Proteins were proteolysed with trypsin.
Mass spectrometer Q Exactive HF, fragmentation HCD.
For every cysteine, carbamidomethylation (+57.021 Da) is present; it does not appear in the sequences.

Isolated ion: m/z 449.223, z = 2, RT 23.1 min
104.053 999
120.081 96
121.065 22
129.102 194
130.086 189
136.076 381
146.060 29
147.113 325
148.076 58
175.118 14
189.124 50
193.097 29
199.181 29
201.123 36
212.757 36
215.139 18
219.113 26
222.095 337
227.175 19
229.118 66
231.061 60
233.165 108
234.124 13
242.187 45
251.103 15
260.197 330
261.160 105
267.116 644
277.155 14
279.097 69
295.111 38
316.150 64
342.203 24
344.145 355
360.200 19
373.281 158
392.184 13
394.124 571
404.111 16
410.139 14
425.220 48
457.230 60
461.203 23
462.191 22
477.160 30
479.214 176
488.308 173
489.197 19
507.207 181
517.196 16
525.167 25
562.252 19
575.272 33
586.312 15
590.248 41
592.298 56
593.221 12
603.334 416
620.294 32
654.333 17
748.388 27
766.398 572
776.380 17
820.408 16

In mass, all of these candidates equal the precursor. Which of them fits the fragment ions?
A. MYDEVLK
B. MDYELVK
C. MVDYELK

Pick A, MYDEVLK.

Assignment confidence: 95%
Peak identities: y1+ = 147.113; y2+ = 260.197; y4+ = 488.308; y5+ = 603.334; y6+ = 766.398; b2+ = 295.111; b3+ = 410.139; y1-H2O+ = 129.102; y1-NH3+ = 130.086; y2-H2O+ = 242.187; y5-NH3+ = 586.312; y6-H2O+ = 748.388; a2+ = 267.116; int EV-CO = 201.123; int EV = 229.118; int YD-CO = 251.103; int YD = 279.097; int EVL = 342.203; int DEV = 344.145; int DEVL = 457.230; int YDEV = 507.207; imm. M = 104.053; imm. Y = 136.076